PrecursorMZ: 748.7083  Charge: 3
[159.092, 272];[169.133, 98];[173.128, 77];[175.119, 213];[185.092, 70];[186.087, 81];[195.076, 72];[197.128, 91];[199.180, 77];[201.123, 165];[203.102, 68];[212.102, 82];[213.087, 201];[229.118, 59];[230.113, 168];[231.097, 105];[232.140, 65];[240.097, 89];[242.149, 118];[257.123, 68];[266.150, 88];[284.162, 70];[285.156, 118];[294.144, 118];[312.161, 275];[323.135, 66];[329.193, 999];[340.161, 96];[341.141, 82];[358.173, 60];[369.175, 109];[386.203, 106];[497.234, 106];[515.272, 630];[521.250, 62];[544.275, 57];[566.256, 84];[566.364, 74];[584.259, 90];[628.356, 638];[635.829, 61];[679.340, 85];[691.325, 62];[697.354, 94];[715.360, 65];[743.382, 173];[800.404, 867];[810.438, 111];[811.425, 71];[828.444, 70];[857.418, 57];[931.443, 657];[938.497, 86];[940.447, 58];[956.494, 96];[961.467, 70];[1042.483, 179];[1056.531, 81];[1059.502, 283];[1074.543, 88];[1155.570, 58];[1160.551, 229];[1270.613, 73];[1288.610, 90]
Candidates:
1. ETVGQSLLQQTQMGDIWPGR, probability 99%
Elemental formula: C96H154N28O32S
Monoisotopic mass: 2243.1005 Da
Mass error: +1.2 ppm
Explained intensity: 78%
Backbone bonds with an ion: 14 of 19
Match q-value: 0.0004
From protein: Synaptotagmin-like protein 4 (Sytl4, Q8VHQ7)
Measured neutral mass: 2243.103 Da
Peak identities: 175.119 y1, 232.140 y2, 329.193 y3, 515.272 y4, 628.356 y5, 743.382 y6, 800.404 y7, 931.443 y8, 1059.502 y9, 1160.551 y10, 1288.610 y11, 231.097 b2, 715.360 b7, 828.444 b8, 956.494 b9, 1042.483 y9-NH3, 521.250 y9-H2O^2+, 213.087 b2-H2O, 369.175 b4-H2O, 497.234 b5-H2O, 697.354 b7-H2O, 810.438 b8-H2O, 811.425 b8-NH3, 938.497 b9-H2O, 203.102 a2, 173.128 int. TV-CO, 186.087 int. GQ, 201.123 int. TV, 212.102 int. QT-H2O, 229.118 int. DI, 230.113 int. QT, 242.149 int. LQ, 257.123 int. QQ, 285.156 int. VGQ, 340.161 int. QQT-H2O, 358.173 int. QQT, 386.203 int. TVGQ, 159.092 imm W

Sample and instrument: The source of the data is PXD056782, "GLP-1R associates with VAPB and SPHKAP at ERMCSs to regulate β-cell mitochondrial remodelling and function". Organism(s): Rattus norvegicus. The sample: material: beta cell line (insulinoma cells); extract: anti-FLAG co-immunoprecipitate, on-bead tryptic digest. Digestion protease: trypsin. How were the spectra acquired? On Q Exactive, using HCD.